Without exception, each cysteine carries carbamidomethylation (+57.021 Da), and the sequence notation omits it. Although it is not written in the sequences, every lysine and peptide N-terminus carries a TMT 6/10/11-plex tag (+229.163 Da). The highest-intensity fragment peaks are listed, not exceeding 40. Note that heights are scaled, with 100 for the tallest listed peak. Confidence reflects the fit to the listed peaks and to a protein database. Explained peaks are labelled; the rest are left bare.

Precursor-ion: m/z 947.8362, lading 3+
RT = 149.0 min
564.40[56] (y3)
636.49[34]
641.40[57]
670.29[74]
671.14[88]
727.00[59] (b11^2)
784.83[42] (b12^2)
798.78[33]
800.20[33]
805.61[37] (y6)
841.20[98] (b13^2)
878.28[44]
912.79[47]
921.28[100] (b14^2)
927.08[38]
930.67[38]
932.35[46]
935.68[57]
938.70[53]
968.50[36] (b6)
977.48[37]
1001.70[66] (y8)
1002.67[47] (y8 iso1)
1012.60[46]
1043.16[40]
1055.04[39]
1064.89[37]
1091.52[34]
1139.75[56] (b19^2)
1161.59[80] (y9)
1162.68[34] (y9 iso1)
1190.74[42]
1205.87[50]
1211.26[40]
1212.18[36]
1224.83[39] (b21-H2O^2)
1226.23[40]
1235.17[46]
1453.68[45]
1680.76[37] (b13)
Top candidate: MFMSELSGNIIDICPVGALTSK
Estimated confidence: 90%
Modified residues: only the fixed ones
Chemical formula: C119[13C]8H211N27[15N]2O37S3
Calculated mass: 2840.4892 Da
Bonds covered: 7 of 21
Protein: NADH-ubiquinone oxidoreductase 75 kDa subunit, mitochondrial (NDUFS1, P28331)
Residues: 213-234
Organism: Homo sapiens
Order taken from the database: M1-L6, S7-I11, P15-V16, G17-L19, T20-K22

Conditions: The sample is from Homo sapiens. The protease used was trypsin. Run on Orbitrap Fusion Lumos, fragmented with CID. Expect fragment mass errors of up to 0.5 m/z.